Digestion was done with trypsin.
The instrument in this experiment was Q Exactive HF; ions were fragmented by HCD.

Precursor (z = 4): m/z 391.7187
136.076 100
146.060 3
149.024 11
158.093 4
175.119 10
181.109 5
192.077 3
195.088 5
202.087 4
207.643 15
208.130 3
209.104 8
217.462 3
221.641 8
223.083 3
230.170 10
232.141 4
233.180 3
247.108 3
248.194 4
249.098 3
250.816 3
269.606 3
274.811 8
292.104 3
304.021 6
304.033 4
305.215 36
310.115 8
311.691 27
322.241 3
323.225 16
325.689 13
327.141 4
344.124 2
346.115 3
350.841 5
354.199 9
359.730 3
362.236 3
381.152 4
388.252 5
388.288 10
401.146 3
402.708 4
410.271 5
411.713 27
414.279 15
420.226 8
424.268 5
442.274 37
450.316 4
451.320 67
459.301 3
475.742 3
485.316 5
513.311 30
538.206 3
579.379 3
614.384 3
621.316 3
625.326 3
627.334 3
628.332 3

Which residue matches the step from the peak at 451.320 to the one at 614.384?
The interval measures 163.064 and matches tyrosine (Y), residue mass 163.063.

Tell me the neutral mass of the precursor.
It is 1562.846 Da, since (m/z − 1.00728) × 4 gives that value.

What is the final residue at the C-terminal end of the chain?
Lysine, written K.

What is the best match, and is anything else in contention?
(tmtpro)-HAHGDQYK(tmtpro)
Match confidence: 99%
Alternatives: none close

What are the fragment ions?
451.320 y1, 614.384 y2, 442.274 b1, 221.641 b1^2, 513.311 b2, 325.689 b3^2, 217.462 b3^3, 354.199 b4^2, 411.713 b5^2, 274.811 b5^3, 475.742 b6^2, 402.708 b5-H2O^2, 414.279 a1, 485.316 a2, 181.109 internal AH-CO, 195.088 internal HG, 209.104 internal AH, 310.115 internal HGD, 381.152 internal AHGD, 136.076 Y immonium, 305.215 whole tag

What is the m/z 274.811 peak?
m/z 274.811: b5^3, the first 5 residues (HAHGD), charge 3+.

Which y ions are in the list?
y1 and y2.

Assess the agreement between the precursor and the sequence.
Compared with the calculated m/z (391.7185), the error amounts to +0.4 ppm.

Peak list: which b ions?
b1, b2, b3, b4, b5 and b6.